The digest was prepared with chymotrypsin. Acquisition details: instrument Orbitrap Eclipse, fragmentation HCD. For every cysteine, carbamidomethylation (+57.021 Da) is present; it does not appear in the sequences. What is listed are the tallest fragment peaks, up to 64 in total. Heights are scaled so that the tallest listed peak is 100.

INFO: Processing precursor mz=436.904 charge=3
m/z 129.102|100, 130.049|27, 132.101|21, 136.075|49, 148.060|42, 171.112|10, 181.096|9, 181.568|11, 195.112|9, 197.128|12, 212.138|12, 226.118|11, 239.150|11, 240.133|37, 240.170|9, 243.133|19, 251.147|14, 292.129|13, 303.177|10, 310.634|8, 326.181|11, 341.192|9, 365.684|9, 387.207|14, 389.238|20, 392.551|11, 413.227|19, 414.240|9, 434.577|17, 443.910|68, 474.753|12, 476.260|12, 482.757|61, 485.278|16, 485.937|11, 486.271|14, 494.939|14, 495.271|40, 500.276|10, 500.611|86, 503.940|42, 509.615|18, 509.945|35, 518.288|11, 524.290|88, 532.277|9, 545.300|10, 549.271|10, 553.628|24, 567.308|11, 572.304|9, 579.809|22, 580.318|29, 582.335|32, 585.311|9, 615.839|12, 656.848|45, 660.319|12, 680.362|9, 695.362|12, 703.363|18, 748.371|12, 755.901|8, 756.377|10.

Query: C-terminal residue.
It is leucine or isoleucine (L/I).

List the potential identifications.
#1 KKM[Oxidation]PQYQKEL | 98%

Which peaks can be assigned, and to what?
y1 = 132.101, y3 = 389.238, y5 = 680.362, b2^2+ = 129.102, b4^2+ = 251.147, y2-18 = 243.133, y4-17 = 500.276, b2-17 = 240.170, b3-17 = 387.207, imm(Y) = 136.075